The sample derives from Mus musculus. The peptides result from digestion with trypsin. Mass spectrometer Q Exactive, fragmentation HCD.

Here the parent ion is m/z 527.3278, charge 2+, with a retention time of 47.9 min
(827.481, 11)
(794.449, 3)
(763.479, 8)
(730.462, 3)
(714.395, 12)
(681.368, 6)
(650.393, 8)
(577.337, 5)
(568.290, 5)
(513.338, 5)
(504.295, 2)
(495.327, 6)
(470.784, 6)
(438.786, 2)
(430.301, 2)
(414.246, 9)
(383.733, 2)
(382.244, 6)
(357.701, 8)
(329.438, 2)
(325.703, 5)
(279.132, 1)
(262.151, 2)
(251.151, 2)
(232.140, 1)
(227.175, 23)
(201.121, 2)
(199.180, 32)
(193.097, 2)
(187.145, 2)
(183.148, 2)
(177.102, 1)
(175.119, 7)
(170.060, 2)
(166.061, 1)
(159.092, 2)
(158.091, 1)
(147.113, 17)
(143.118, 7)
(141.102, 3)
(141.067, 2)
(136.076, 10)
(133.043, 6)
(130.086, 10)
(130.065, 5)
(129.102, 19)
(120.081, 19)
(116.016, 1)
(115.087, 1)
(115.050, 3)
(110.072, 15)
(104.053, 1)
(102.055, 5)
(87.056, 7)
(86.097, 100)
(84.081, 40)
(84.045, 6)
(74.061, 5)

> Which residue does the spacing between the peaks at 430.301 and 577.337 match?
Difference 147.036, in line with methionine (M) with oxidation (residue mass 147.035).

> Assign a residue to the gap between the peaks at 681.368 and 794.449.
Spacing 113.081 -> leucine or isoleucine (L/I), residue mass 113.084.

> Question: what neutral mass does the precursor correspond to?
1052.641 Da, the result of (m/z minus 1.00728) times 2.

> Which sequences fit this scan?
LLIHM(ox)GLLK (near certain)

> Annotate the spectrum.
Imm-K-NH3 84.081
Imm-L/I 86.097
Imm-M 104.053
Imm-H 110.072
y1-H2O 129.102
y1-NH3 130.086
y1 147.113
a2 199.180
b2 227.175
int IH 251.151
y6-CH4SO++ 325.703
y6++ 357.701
y7-CH4SO++ 382.244
y7++ 414.246
y4 430.301
y8-CH4SO++ 438.786
y8++ 470.784
parent-CH4SO++ 495.327
y5-CH4SO 513.338
y5 577.337
y6-CH4SO 650.393
b6 681.368
y6 714.395
b7-CH4SO 730.462
y7-CH4SO 763.479
b7 794.449
y7 827.481

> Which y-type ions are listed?
y1, y4, y5, y6, y7 and y8.